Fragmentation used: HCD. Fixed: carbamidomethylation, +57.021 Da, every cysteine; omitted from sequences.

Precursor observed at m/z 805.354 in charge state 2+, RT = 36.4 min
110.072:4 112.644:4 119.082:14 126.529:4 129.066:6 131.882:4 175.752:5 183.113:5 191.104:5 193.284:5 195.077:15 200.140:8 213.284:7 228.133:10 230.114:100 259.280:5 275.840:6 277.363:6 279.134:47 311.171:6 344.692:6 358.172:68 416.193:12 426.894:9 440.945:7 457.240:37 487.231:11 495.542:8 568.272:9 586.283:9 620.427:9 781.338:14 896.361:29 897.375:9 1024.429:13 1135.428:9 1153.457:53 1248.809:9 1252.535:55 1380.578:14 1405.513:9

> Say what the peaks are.
279.134: y2 +PY, 416.193: y3 +H, 487.231: y4 +A, 781.338: y6 +M[Oxidation]F, 896.361: y7 +D, 1024.429: y8 +Q, 1153.457: y9 +E, 1252.535: y10 +V, 1380.578: y11 +Q, 230.114: b2 +TQ, 358.172: b3 +Q, 457.240: b4 +V, 586.283: b5 +E, 568.272: b5-18, 200.140: int QV-28, 228.133: int QV, 110.072: imm(H)

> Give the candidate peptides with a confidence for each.
TQQVEQDM[Oxidation]FAHPY [very strong]